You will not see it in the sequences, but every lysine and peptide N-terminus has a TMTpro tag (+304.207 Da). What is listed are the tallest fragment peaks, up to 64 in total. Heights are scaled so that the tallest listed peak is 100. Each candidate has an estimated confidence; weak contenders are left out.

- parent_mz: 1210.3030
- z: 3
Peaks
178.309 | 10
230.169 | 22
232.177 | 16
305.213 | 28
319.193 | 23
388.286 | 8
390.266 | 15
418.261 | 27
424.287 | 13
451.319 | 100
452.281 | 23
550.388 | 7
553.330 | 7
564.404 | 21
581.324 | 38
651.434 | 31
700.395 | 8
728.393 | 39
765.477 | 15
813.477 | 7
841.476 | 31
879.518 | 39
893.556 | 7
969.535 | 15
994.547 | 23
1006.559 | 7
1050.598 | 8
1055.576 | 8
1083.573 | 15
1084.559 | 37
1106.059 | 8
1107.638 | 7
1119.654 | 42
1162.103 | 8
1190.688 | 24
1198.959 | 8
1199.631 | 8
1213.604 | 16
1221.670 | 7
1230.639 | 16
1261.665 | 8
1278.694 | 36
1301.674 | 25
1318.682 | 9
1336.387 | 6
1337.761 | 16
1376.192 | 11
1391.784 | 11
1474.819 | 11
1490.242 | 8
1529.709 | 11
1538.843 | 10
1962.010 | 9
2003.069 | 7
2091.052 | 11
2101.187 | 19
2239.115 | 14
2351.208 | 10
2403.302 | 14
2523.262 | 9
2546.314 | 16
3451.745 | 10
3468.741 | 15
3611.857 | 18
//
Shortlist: {"FEFIQDESGGDKEFLGNLDNNSLK": "99%"}
Formula: C143[13C]21H253N33[15N]6O52 | Theoretical neutral mass: 3627.8878 Da | Precursor mass error: -0.2 ppm | Share of listed intensity explained: 56% | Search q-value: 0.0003 | Protein: Lactadherin (Mfge8, P21956) | Protein positions: 247-270 | Order taken from the database: S8-D11
What each peak is:
| m/z | ion |
|---|---|
| 305.213 | whole tag |
| 424.287 | a1 |
| 451.319 | y1 |
| 452.281 | b1 |
| 553.330 | a2 |
| 564.404 | y2 |
| 581.324 | b2 |
| 651.434 | y3 |
| 700.395 | a3 |
| 728.393 | b3 |
| 765.477 | y4 |
| 813.477 | a4 |
| 841.476 | b4 |
| 879.518 | y5 |
| 969.535 | b5 |
| 994.547 | y6 |
| 1050.598 | y13 2+ |
| 1084.559 | b6 |
| 1107.638 | y7 |
| 1213.604 | b7 |
| 1221.670 | y8 |
| 1261.665 | y9-NH3 |
| 1278.694 | y9 |
| 1391.784 | y10 |
| 1529.709 | b11 |
| 1538.843 | y11 |
| 1962.010 | b12 |
| 2091.052 | b13 |
| 2351.208 | b15 |

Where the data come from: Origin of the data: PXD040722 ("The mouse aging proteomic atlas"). The sample was obtained from Mus musculus. The peptides come from proteins digested with trypsin. The measurements were made on Orbitrap Fusion Lumos.